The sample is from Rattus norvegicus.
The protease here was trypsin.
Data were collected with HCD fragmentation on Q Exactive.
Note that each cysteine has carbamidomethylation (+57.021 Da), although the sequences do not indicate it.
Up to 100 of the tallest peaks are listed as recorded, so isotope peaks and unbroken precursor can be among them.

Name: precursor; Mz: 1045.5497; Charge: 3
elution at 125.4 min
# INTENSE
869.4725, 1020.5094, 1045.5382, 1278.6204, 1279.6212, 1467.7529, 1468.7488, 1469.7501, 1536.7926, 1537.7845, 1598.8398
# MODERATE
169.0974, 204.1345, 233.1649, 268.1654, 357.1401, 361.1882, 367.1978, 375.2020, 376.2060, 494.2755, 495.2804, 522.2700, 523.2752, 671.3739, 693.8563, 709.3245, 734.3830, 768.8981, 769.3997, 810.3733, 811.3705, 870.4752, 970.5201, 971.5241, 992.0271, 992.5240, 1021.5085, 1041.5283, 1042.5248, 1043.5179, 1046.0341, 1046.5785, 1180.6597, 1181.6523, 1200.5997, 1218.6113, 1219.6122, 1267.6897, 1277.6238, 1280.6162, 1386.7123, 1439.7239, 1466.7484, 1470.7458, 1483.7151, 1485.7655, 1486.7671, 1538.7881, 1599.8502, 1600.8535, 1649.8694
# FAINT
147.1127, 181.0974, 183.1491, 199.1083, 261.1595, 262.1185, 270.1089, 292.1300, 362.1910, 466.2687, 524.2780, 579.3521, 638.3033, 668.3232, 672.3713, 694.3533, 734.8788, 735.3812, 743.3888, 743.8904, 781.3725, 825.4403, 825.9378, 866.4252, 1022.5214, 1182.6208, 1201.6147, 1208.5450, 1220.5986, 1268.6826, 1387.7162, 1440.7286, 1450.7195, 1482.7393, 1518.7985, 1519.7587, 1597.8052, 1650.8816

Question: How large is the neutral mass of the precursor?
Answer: The neutral mass is 3133.627 Da, from (m/z − 1.00728) × 3.

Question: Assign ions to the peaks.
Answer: {"147.1127": "y1", "204.1345": "y2", "671.3739": "y6", "869.4725": "y8", "970.5201": "y9", "1180.6597": "y11", "1267.6897": "y12", "1439.7239": "y14", "1536.7926": "y15", "768.8981": "y15++", "1649.8694": "y16", "825.4403": "y16++", "709.3245": "b7", "810.3733": "b8", "1020.5094": "b10", "1218.6113": "b12", "1386.7123": "b14", "693.8563": "b14++", "1485.7655": "b15", "743.3888": "b15++", "1598.8398": "b16", "1518.7985": "y15-H2O", "1519.7587": "y15-NH3", "1200.5997": "b12-H2O", "1467.7529": "b15-H2O", "1468.7488": "b15-NH3", "734.3830": "b15-H2O++", "169.0974": "int. PA", "181.0974": "int. TP-H2O", "199.1083": "int. TP", "268.1654": "int. PAV", "270.1089": "int. PGD", "357.1401": "int. PGDS", "367.1978": "int. PTPA", "466.2687": "int. PTPAV", "579.3521": "int. PTPAVL", "672.3713": "y6 iso1", "694.3533": "b14++ iso1", "734.8788": "b15-H2O++ iso1", "735.3812": "b15-H2O++ iso2", "743.8904": "b15++ iso1", "769.3997": "y15++ iso1", "811.3705": "b8 iso1", "825.9378": "y16++ iso1", "870.4752": "y8 iso1", "971.5241": "y9 iso1", "1021.5085": "b10 iso1", "1219.6122": "b12 iso1", "1268.6826": "y12 iso1", "1387.7162": "b14 iso1", "1440.7286": "y14 iso1", "1469.7501": "b15-NH3 iso1", "1470.7458": "b15-NH3 iso2", "1486.7671": "b15 iso1", "1537.7845": "y15 iso1", "1538.7881": "y15 iso2", "1599.8502": "b16 iso1", "1600.8535": "b16 iso2", "1650.8816": "y16 iso1"}

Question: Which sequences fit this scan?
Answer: GDLSQHATPLPTPAVLPGDSPITPTPEQIGK
P(correct): 0.99

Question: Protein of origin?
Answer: Target of myb1 homolog (Chicken), isoform CRA_a (Tom1, A6JY95), residues 189 to 219.